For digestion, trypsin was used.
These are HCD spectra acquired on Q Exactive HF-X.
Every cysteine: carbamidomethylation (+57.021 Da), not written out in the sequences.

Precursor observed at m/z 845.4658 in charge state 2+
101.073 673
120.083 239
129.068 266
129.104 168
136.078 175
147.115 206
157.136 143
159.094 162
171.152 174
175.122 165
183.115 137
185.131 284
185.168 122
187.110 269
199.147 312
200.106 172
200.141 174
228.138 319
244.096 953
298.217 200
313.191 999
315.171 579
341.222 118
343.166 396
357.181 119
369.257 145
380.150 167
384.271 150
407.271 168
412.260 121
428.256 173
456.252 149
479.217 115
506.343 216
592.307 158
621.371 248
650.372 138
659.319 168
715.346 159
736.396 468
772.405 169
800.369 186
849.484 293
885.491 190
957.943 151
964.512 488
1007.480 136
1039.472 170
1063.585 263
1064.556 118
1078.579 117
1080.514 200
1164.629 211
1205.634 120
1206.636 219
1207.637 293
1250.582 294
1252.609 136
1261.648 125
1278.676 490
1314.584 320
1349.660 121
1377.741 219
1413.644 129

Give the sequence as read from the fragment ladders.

The precursor ion (m/z 845.4658, charge 2+) has a neutral mass of 1688.917 Da.

y series (read from the C-terminus; start 19.018, water plus a proton):
y1 147.115: +128.097 = K
y3 407.271: +260.156 = possibly F + L/I (order not shown)
y4 506.343: +99.072 = V
y5 621.371: +115.028 = D
y6 736.396: +115.025 = possibly D
y7 849.484: +113.088 = L/I
y8 964.512: +115.028 = D
y9 1063.585: +99.073 = V
y10 1164.629: +101.044 = T
y11 1278.676: +114.047 = N
y12 1377.741: +99.065 = V
From the last y ion to the intact peptide (MH+): 312.18 = possibly R + R

b-ion ladder, read starting at the N-terminus, from a single proton (1.007):
b2 185.131: +184.124 = possibly A + L/I (order not shown)
b3 313.191: +128.060 = Q
b4 412.260: +99.069 = V

These singly charged ions give only part of the sequence: {184.124}QVNTVDL{115.025}DV{260.156}K. Any L could be I.

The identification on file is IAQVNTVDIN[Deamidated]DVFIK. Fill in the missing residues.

- IA: calculated 184.121, observed 184.124
- N[Deamidated]: calculated 115.027, observed 115.025
- FI: calculated 260.152, observed 260.156
Whole peptide: calculated 1688.899 Da, measured 1688.917.

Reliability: 99%
Fragment matches: 101.073 is Imm-Q; 120.083 is Imm-F; 129.104 is y1-H2O; 147.115 is y1; 157.136 is a2; 185.131 is b2; 313.191 is b3; 315.171 is int. VNT; 407.271 is y3; 412.260 is b4; 506.343 is y4; 621.371 is y5; 736.396 is y6; 849.484 is y7; 964.512 is y8; 1063.585 is y9; 1164.629 is y10; 1261.648 is y11-NH3; 1278.676 is y11; 1377.741 is y12